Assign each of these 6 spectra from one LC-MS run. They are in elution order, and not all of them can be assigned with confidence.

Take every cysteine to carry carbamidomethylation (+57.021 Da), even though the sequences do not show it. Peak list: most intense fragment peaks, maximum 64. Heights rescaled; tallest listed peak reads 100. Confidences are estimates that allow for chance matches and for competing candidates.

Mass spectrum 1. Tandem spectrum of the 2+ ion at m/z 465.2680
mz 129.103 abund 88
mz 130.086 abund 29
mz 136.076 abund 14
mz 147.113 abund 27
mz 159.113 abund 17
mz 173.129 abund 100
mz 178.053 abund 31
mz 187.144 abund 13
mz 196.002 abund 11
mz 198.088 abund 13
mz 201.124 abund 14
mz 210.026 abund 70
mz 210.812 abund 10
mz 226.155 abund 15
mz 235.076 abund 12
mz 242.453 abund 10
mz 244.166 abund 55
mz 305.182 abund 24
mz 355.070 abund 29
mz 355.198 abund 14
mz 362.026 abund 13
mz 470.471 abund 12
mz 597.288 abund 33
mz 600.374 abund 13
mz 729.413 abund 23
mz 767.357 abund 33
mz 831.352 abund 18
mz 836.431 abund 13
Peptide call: SIEKVEPK (prob. 80%)
Fragment matches:
mz 129.103 abund 88 [y1-H2O+]
mz 130.086 abund 29 [y1-NH3+]
mz 136.076 abund 14 [?]
mz 147.113 abund 27 [y1+]
mz 159.113 abund 17 [?]
mz 173.129 abund 100 [a2+]
mz 178.053 abund 31 [?]
mz 187.144 abund 13 [?]
mz 196.002 abund 11 [?]
mz 198.088 abund 13 [?]
mz 201.124 abund 14 [b2+]
mz 210.026 abund 70 [?]
mz 210.812 abund 10 [?]
mz 226.155 abund 15 [y2-H2O+]
mz 235.076 abund 12 [?]
mz 242.453 abund 10 [?]
mz 244.166 abund 55 [y2+]
mz 305.182 abund 24 [?]
mz 355.070 abund 29 [?]
mz 355.198 abund 14 [y3-H2O+]
mz 362.026 abund 13 [?]
mz 470.471 abund 12 [?]
mz 597.288 abund 33 [?]
mz 600.374 abund 13 [y5+]
mz 729.413 abund 23 [y6+]
mz 767.357 abund 33 [?]
mz 831.352 abund 18 [?]
mz 836.431 abund 13 [?]

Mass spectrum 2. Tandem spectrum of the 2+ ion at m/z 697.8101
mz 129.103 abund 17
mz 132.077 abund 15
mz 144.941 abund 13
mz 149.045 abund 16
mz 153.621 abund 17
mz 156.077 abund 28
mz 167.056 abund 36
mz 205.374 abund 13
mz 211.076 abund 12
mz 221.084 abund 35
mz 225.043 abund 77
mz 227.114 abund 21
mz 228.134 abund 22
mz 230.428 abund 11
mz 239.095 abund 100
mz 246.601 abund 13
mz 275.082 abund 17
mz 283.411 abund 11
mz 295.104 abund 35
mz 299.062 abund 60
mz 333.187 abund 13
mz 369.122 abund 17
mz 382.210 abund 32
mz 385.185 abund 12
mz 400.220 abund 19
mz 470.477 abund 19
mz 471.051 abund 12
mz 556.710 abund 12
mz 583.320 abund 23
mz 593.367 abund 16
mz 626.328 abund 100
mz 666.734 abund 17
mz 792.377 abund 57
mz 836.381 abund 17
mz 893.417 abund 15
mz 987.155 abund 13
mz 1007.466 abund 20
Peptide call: LNCNTPCTTTGR (prob. 90%)
Chemical formula: C53H91N19O21S2
Theoretical neutral mass: 1393.6078 Da
Order taken from the database: L1-N2, P6-T9, T10-R12
Fragment matches:
mz 129.103 abund 17 [?]
mz 132.077 abund 15 [?]
mz 144.941 abund 13 [?]
mz 149.045 abund 16 [?]
mz 153.621 abund 17 [?]
mz 156.077 abund 28 [?]
mz 167.056 abund 36 [?]
mz 205.374 abund 13 [?]
mz 211.076 abund 12 [?]
mz 221.084 abund 35 [?]
mz 225.043 abund 77 [?]
mz 227.114 abund 21 [?]
mz 228.134 abund 22 [b2+]
mz 230.428 abund 11 [?]
mz 239.095 abund 100 [?]
mz 246.601 abund 13 [?]
mz 275.082 abund 17 [?]
mz 283.411 abund 11 [?]
mz 295.104 abund 35 [?]
mz 299.062 abund 60 [?]
mz 333.187 abund 13 [y3+]
mz 369.122 abund 17 [?]
mz 382.210 abund 32 [?]
mz 385.185 abund 12 [?]
mz 400.220 abund 19 [?]
mz 470.477 abund 19 [?]
mz 471.051 abund 12 [?]
mz 556.710 abund 12 [?]
mz 583.320 abund 23 [?]
mz 593.367 abund 16 [?]
mz 626.328 abund 100 [?]
mz 666.734 abund 17 [?]
mz 792.377 abund 57 [y7+]
mz 836.381 abund 17 [?]
mz 893.417 abund 15 [y8+]
mz 987.155 abund 13 [?]
mz 1007.466 abund 20 [y9+]

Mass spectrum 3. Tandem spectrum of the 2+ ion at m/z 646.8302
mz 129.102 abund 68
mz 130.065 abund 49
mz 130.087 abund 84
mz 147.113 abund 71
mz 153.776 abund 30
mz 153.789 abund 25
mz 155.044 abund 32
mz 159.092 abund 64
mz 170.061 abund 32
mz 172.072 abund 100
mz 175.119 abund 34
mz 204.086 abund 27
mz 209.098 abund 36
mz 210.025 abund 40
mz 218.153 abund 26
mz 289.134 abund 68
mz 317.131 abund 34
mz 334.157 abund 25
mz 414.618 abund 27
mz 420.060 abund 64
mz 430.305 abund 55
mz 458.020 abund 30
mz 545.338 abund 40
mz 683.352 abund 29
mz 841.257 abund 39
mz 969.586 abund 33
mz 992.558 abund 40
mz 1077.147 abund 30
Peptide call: not identified

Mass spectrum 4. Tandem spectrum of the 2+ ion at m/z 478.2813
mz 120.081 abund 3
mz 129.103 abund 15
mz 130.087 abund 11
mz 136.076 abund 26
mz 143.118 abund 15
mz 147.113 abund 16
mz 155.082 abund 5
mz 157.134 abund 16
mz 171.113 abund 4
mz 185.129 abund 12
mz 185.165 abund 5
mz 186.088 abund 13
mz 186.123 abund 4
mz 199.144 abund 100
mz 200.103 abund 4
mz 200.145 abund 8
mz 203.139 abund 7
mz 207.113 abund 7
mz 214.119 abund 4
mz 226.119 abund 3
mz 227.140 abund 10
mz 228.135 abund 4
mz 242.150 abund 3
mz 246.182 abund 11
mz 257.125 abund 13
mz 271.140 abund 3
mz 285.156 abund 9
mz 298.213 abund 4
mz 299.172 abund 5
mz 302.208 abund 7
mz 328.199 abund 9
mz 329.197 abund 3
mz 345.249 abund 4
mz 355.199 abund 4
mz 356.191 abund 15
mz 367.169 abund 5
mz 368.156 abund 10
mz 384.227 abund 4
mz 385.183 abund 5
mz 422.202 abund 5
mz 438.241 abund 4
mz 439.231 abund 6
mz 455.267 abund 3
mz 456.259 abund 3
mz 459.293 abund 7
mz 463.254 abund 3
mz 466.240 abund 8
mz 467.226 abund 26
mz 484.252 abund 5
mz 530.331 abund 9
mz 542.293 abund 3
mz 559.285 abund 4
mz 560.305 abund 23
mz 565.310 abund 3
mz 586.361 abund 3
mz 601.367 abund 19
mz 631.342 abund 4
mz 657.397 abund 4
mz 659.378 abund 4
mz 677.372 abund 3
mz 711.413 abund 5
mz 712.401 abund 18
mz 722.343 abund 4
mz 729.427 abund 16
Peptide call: (ac)-AIQAPKGTK (prob. 60%)
Fragment matches:
mz 120.081 abund 3 [?]
mz 129.103 abund 15 [y1-H2O+]
mz 130.087 abund 11 [y1-NH3+]
mz 136.076 abund 26 [?]
mz 143.118 abund 15 [?]
mz 147.113 abund 16 [y1+]
mz 155.082 abund 5 [?]
mz 157.134 abund 16 [?]
mz 171.113 abund 4 [?]
mz 185.129 abund 12 [?]
mz 185.165 abund 5 [?]
mz 186.088 abund 13 [?]
mz 186.123 abund 4 [?]
mz 199.144 abund 100 [a2+]
mz 200.103 abund 4 [?]
mz 200.145 abund 8 [a2+ 13C]
mz 203.139 abund 7 [?]
mz 207.113 abund 7 [?]
mz 214.119 abund 4 [?]
mz 226.119 abund 3 [?]
mz 227.140 abund 10 [b2+]
mz 228.135 abund 4 [?]
mz 242.150 abund 3 [?]
mz 246.182 abund 11 [?]
mz 257.125 abund 13 [?]
mz 271.140 abund 3 [?]
mz 285.156 abund 9 [?]
mz 298.213 abund 4 [?]
mz 299.172 abund 5 [?]
mz 302.208 abund 7 [?]
mz 328.199 abund 9 [?]
mz 329.197 abund 3 [?]
mz 345.249 abund 4 [?]
mz 355.199 abund 4 [b3+]
mz 356.191 abund 15 [?]
mz 367.169 abund 5 [?]
mz 368.156 abund 10 [?]
mz 384.227 abund 4 [int(PKGT)]
mz 385.183 abund 5 [?]
mz 422.202 abund 5 [?]
mz 438.241 abund 4 [?]
mz 439.231 abund 6 [?]
mz 455.267 abund 3 [?]
mz 456.259 abund 3 [?]
mz 459.293 abund 7 [?]
mz 463.254 abund 3 [?]
mz 466.240 abund 8 [?]
mz 467.226 abund 26 [?]
mz 484.252 abund 5 [?]
mz 530.331 abund 9 [y5+]
mz 542.293 abund 3 [?]
mz 559.285 abund 4 [?]
mz 560.305 abund 23 [?]
mz 565.310 abund 3 [?]
mz 586.361 abund 3 [?]
mz 601.367 abund 19 [y6+]
mz 631.342 abund 4 [?]
mz 657.397 abund 4 [?]
mz 659.378 abund 4 [?]
mz 677.372 abund 3 [?]
mz 711.413 abund 5 [y7-H2O+]
mz 712.401 abund 18 [y7-NH3+]
mz 722.343 abund 4 [?]
mz 729.427 abund 16 [y7+]

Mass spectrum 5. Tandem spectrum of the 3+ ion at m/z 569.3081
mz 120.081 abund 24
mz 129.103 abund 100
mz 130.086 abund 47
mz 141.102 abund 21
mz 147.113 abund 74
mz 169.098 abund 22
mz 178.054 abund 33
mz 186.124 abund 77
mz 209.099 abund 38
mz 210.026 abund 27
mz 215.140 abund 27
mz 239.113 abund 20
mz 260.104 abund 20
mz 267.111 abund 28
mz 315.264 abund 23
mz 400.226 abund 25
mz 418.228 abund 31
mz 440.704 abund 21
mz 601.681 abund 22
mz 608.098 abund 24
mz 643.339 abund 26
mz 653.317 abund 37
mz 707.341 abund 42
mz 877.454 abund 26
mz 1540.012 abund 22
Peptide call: no peptide assigned

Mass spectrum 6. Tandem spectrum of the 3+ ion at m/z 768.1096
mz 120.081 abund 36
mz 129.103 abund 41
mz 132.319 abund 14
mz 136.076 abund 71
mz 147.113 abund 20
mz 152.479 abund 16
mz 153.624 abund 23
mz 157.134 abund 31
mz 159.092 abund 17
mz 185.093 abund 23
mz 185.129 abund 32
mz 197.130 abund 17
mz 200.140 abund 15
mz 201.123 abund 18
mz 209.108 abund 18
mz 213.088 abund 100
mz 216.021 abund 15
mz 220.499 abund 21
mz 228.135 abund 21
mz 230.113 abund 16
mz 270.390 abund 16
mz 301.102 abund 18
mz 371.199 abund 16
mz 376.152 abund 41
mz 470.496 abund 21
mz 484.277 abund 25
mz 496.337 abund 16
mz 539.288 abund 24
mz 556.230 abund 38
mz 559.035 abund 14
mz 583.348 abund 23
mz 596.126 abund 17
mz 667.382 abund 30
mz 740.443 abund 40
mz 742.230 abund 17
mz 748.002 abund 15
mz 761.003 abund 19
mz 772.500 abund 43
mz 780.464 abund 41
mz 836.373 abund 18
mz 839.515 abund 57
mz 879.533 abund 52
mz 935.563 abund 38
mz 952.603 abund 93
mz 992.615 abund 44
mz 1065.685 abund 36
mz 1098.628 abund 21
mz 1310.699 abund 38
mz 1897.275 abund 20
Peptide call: KLNPDVLVIPDYYGTVALIAK (prob. 90%)
Chemical formula: C109H176N24O30
Theoretical neutral mass: 2301.2984 Da
Order taken from the database: K1-V6, P10-D11, G14-A20
Fragment matches:
mz 120.081 abund 36 [?]
mz 129.103 abund 41 [y1-H2O+]
mz 132.319 abund 14 [?]
mz 136.076 abund 71 [imm(Y)]
mz 147.113 abund 20 [y1+]
mz 152.479 abund 16 [?]
mz 153.624 abund 23 [?]
mz 157.134 abund 31 [?]
mz 159.092 abund 17 [?]
mz 185.093 abund 23 [?]
mz 185.129 abund 32 [?]
mz 197.130 abund 17 [?]
mz 200.140 abund 15 [y2-H2O+]
mz 201.123 abund 18 [y2-NH3+]
mz 209.108 abund 18 [?]
mz 213.088 abund 100 [?]
mz 216.021 abund 15 [?]
mz 220.499 abund 21 [?]
mz 228.135 abund 21 [?]
mz 230.113 abund 16 [?]
mz 270.390 abund 16 [?]
mz 301.102 abund 18 [?]
mz 371.199 abund 16 [?]
mz 376.152 abund 41 [int(PDY)]
mz 470.496 abund 21 [?]
mz 484.277 abund 25 [?]
mz 496.337 abund 16 [?]
mz 539.288 abund 24 [?]
mz 556.230 abund 38 [?]
mz 559.035 abund 14 [?]
mz 583.348 abund 23 [?]
mz 596.126 abund 17 [?]
mz 667.382 abund 30 [b6+]
mz 740.443 abund 40 [?]
mz 742.230 abund 17 [?]
mz 748.002 abund 15 [?]
mz 761.003 abund 19 [?]
mz 772.500 abund 43 [y8+]
mz 780.464 abund 41 [b7+]
mz 836.373 abund 18 [?]
mz 839.515 abund 57 [?]
mz 879.533 abund 52 [b8+]
mz 935.563 abund 38 [y9+]
mz 952.603 abund 93 [?]
mz 992.615 abund 44 [b9+]
mz 1065.685 abund 36 [?]
mz 1098.628 abund 21 [y10+]
mz 1310.699 abund 38 [y12+]
mz 1897.275 abund 20 [?]

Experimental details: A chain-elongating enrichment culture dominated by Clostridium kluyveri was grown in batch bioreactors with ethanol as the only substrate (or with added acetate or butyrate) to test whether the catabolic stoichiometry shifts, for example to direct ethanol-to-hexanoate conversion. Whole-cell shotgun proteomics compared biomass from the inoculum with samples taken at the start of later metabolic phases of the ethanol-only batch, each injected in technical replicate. Conditions of this sample: organism: Clostridium kluyveri-dominated enrichment culture; material: cell pellet; medium: mineral medium. The sample was digested using trypsin. These are HCD spectra acquired on Q Exactive.